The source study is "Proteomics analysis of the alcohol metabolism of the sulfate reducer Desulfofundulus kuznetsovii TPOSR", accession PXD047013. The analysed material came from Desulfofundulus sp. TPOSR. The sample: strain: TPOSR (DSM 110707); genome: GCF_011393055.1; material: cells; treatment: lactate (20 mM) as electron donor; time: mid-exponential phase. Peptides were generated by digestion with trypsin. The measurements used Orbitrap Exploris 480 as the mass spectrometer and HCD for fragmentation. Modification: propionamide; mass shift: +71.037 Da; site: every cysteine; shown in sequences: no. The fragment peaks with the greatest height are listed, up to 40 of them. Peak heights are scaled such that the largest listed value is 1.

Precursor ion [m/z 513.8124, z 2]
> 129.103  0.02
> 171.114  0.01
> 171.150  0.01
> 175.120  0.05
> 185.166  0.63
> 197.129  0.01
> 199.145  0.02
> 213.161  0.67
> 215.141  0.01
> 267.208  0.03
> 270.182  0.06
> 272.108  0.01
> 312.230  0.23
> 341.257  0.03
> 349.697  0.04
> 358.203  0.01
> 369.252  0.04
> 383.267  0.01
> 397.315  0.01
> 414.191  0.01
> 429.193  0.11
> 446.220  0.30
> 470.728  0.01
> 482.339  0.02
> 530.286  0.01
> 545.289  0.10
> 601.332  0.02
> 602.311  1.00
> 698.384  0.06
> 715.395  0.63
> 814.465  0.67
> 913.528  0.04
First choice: LVVIGVPCR (99%)
Modifications: only the fixed ones
Molecular formula: C46H83N13O11S
Calculated monoisotopic mass: 1025.6056 Da
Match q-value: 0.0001
Protein match: 4Fe-4S dicluster domain-containing protein (SAMN02745219_00971, A0A1M6DM77)
Position in protein: 97-105
Stretches of unproven order: P7-C8
Fragment ions: 171.114 IG internal; 171.150 VV-CO internal; 175.120 y1; 185.166 a2; 197.129 VP internal; 199.145 VV internal; 213.161 b2; 270.182 VIG internal; 272.108 PC internal; 312.230 b3; 358.203 y6++; 369.252 VVIG internal; 429.193 y3-NH3; 446.220 y3; 482.339 b5; 545.289 y4; 602.311 y5; 715.395 y6; 814.465 y7; 913.528 y8